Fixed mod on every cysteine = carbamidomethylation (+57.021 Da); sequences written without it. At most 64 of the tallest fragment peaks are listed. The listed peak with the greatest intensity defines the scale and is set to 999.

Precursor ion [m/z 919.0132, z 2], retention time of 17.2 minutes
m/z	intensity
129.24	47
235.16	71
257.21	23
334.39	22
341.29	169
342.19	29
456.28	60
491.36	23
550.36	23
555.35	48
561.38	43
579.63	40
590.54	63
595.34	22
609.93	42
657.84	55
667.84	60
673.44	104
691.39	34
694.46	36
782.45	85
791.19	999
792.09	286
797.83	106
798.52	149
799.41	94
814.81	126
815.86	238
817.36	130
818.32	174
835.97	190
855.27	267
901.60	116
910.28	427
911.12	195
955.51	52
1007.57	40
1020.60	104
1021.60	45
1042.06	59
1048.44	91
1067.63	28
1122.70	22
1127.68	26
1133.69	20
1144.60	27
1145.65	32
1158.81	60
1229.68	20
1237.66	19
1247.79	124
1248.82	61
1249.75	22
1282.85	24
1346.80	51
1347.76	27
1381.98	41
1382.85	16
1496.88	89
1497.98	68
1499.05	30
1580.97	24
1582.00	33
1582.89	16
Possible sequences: {"KKPHVNIGTIGHVDHGK": "99%"}
Mass error: -0.0 ppm
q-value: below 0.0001
Neutral mass: 1836.012 Da
Residues whose order the peaks leave open: P3-H4, G8-G11, H15-K17
Matched peaks:
y1-H2O	129.24
b2	257.21
y3	341.29
y4	456.28
b4	491.36
y5	555.35
b5	590.54
y15++	791.19
b7 or b15++	817.36
y16++	855.27
parent-H2O++	910.28
y10	1020.60
y10 13C	1021.60
b11-H2O	1127.68
y11	1133.69
b11	1145.65
y12-H2O	1229.68
y12	1247.79
y12 13C	1248.82
b12	1282.85
y13	1346.80
y13 13C	1347.76
b13	1381.98
b13 13C	1382.85
b14	1496.88
b14 13C	1497.98
y15	1580.97

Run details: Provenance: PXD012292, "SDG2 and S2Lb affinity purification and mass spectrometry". The sample originates from Arabidopsis thaliana. Experimental condition: material: seedlings; time: 10 days old. The digest was prepared with trypsin. Acquisition was done on Orbitrap Fusion. Fragment m/z values are accurate only to about 0.5.